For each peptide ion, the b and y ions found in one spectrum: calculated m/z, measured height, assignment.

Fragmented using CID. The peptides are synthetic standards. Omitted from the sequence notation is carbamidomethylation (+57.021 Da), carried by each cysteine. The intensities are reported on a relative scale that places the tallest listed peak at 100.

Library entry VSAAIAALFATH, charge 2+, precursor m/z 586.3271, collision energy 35
	(187.108,2) = b2+
	(257.124,9) = y2+
	(258.145,4) = b3+
	(328.162,24) = y3+
	(329.182,17) = b4+
	(330.179,1) = y6++
	(442.266,33) = b5+
	(457.758,1) = y9++
	(475.230,78) = y4+
	(493.277,4) = y10++
	(513.303,28) = b6+
	(536.793,2) = y11++
	(659.351,53) = y6+
	(697.424,44) = b8+
	(730.388,100) = y7+
	(843.472,32) = y8+
	(844.493,38) = b9+
	(914.509,10) = y9+
	(915.530,14) = b10+
	(985.547,13) = y10+
	(1016.578,5) = b11+
	(1072.579,2) = y11+

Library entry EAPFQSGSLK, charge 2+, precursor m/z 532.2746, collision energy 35
	(201.087,1) = b2+
	(347.229,1) = y3+
	(404.250,3) = y4+
	(432.235,100) = y8++
	(491.282,15) = y5+
	(619.341,5) = y6+
	(766.409,1) = y7+
	(863.462,8) = y8+

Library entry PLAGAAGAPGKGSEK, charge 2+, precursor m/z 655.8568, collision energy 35
	(211.144,8) = b2+
	(276.155,1) = y2+
	(282.181,13) = b3+
	(339.203,15) = b4+
	(410.240,24) = b5+
	(415.722,1) = y9++
	(420.209,12) = y4+
	(451.241,2) = y10++
	(481.277,35) = b6+
	(486.759,2) = y11++
	(515.270,7) = y12++
	(538.298,12) = b7+
	(548.304,2) = y5+
	(550.788,88) = y13++
	(582.804,5) = b14++
	(605.325,3) = y6+
	(607.330,20) = y14++
	(609.336,39) = b8+
	(702.378,100) = y7+
	(706.388,1) = b9+
	(773.415,21) = y8+
	(830.437,98) = y9+
	(891.505,8) = b11+
	(901.474,70) = y10+
	(948.526,3) = b12+
	(972.511,16) = y11+
	(1029.532,32) = y12+
	(1035.558,4) = b13+
	(1100.569,34) = y13+
	(1164.601,10) = b14+
	(1213.654,2) = y14+

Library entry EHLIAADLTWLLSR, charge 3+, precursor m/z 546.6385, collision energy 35
	(175.119,9) = y1+
	(244.663,4) = y4++
	(262.151,67) = y2+
	(267.109,7) = b2+
	(337.703,33) = y5++
	(375.235,100) = y3+
	(380.193,4) = b3+
	(388.227,26) = y6++
	(432.235,24) = b8++
	(444.769,6) = y7++
	(482.759,56) = b9++
	(488.319,76) = y4+
	(493.277,4) = b4+
	(502.282,11) = y8++
	(537.801,9) = y9++
	(564.314,9) = b5+
	(573.319,4) = y10++
	(575.798,43) = b10++
	(632.340,93) = b11++
	(635.351,6) = b6+
	(674.398,65) = y5+
	(686.403,2) = y12++
	(688.882,78) = b12++
	(732.398,48) = b13++
	(750.378,15) = b7+
	(754.933,13) = y13++
	(775.446,20) = y6+
	(863.462,17) = b8+
	(964.510,17) = b9+
	(1150.589,7) = b10+
	(1263.673,4) = b11+

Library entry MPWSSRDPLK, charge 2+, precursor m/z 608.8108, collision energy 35
	(229.101,2) = b2+
	(260.197,3) = y2+
	(357.250,54) = y3+
	(358.208,9) = y6++
	(415.180,5) = b3+
	(472.277,1) = y4+
	(479.216,2) = b8++
	(494.764,10) = y8++
	(502.212,2) = b4+
	(535.758,3) = b9++
	(543.291,29) = y9++
	(715.410,4) = y6+
	(745.345,2) = b6+
	(802.442,12) = y7+
	(860.372,100) = b7+
	(957.425,2) = b8+
	(988.521,8) = y8+
	(1070.509,13) = b9+
	(1085.574,3) = y9+

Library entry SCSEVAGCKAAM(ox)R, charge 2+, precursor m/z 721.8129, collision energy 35
	(248.070,12) = b2+
	(322.154,3) = y2+
	(335.102,2) = b3+
	(393.191,10) = y3+
	(440.710,5) = y8++
	(464.229,33) = y4+
	(490.244,13) = y9++
	(525.721,7) = b10++
	(554.766,6) = y10++
	(563.213,10) = b5+
	(592.324,22) = y5+
	(598.282,37) = y11++
	(634.250,11) = b6+
	(678.297,7) = y12++
	(691.272,27) = b7+
	(752.354,16) = y6+
	(809.376,90) = y7+
	(851.302,6) = b8+
	(880.413,100) = y8+
	(979.481,35) = y9+
	(1050.434,17) = b10+
	(1108.524,8) = y10+
	(1121.471,7) = b11+
	(1195.556,15) = y11+
	(1268.507,7) = b12+

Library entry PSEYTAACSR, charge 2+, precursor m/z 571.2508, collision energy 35
	(175.119,9) = y1+
	(185.092,14) = b2+
	(262.151,7) = y2+
	(314.135,40) = b3+
	(422.182,28) = y3+
	(477.198,35) = b4+
	(479.208,7) = y8++
	(493.219,95) = y4+
	(522.724,14) = y9++
	(564.256,63) = y5+
	(649.283,16) = b6+
	(665.304,100) = y6+
	(720.320,12) = b7+
	(828.367,93) = y7+
	(880.351,2) = b8+
	(957.409,72) = y8+
	(967.383,7) = b9+
	(1044.442,37) = y9+

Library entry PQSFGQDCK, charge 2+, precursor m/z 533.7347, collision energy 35
	(226.119,26) = b2+
	(307.143,73) = y2+
	(313.151,8) = b3+
	(422.170,8) = y3+
	(460.219,4) = b4+
	(485.208,6) = y8++
	(517.241,9) = b5+
	(550.229,2) = y4+
	(607.250,16) = y5+
	(645.299,4) = b6+
	(754.319,17) = y6+
	(760.326,77) = b7+
	(841.351,100) = y7+
	(920.357,3) = b8+
	(969.409,6) = y8+

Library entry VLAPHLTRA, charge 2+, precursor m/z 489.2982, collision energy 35
	(213.160,29) = b2+
	(246.156,2) = y2+
	(284.197,11) = b3+
	(299.177,65) = y5++
	(347.204,100) = y3+
	(381.250,1) = b4+
	(383.222,65) = y7++
	(439.764,17) = y8++
	(444.774,21) = b8++
	(460.288,20) = y4+
	(518.309,2) = b5+
	(597.347,8) = y5+
	(631.393,5) = b6+
	(694.399,68) = y6+
	(732.440,2) = b7+
	(765.437,27) = y7+

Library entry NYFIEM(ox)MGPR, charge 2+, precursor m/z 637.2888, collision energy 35
	(272.172,15) = y2+
	(278.114,21) = b2+
	(329.193,20) = y3+
	(425.182,50) = b3+
	(460.234,11) = y4+
	(498.736,18) = y8++
	(538.266,20) = b4+
	(580.267,15) = y9++
	(607.269,23) = y5+
	(667.309,4) = b5+
	(736.312,58) = y6+
	(814.344,7) = b6+
	(849.396,61) = y7+
	(945.384,16) = b7+
	(996.464,100) = y8+
	(1002.406,17) = b8+
	(1099.459,1) = b9+

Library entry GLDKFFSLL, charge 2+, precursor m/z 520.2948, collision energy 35
	(171.113,6) = b2+
	(245.186,12) = y2+
	(281.155,3) = b5++
	(286.140,4) = b3+
	(332.218,18) = y3+
	(354.689,2) = b6++
	(377.729,2) = y6++
	(398.205,3) = b7++
	(414.235,14) = b4+
	(435.242,5) = y7++
	(454.747,53) = b8++
	(479.286,13) = y4+
	(491.784,8) = y8++
	(561.303,10) = b5+
	(626.355,8) = y5+
	(708.372,59) = b6+
	(754.450,6) = y6+
	(795.404,29) = b7+
	(869.477,41) = y7+
	(908.488,100) = b8+

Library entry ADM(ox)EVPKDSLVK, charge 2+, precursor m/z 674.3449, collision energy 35
	(246.181,3) = y2+
	(334.107,4) = b3+
	(446.297,17) = y4+
	(463.149,12) = b4+
	(551.758,1) = b10++
	(561.324,3) = y5+
	(562.218,18) = b5+
	(581.313,40) = y10++
	(601.292,3) = b11++
	(638.826,10) = y11++
	(786.472,100) = y7+
	(787.365,31) = b7+
	(885.540,15) = y8+
	(902.392,14) = b8+
	(1014.583,7) = y9+
	(1102.509,4) = b10+
	(1201.577,7) = b11+

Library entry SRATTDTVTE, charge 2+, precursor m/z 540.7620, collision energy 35
	(249.108,47) = y2+
	(348.177,3) = y3+
	(416.225,6) = b4+
	(449.224,9) = y4+
	(467.235,41) = b9++
	(517.273,4) = b5+
	(564.251,1) = y5+
	(632.300,5) = b6+
	(665.299,1) = y6+
	(733.348,8) = b7+
	(832.416,100) = b8+
	(837.384,2) = y8+
	(933.464,28) = b9+

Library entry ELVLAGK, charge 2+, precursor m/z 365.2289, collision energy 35
	(147.113,50) = y1+
	(204.134,75) = y2+
	(243.134,22) = b2+
	(244.166,19) = y5++
	(275.171,97) = y3+
	(342.202,6) = b3+
	(388.255,44) = y4+
	(455.286,6) = b4+
	(487.324,100) = y5+
	(583.345,6) = b6+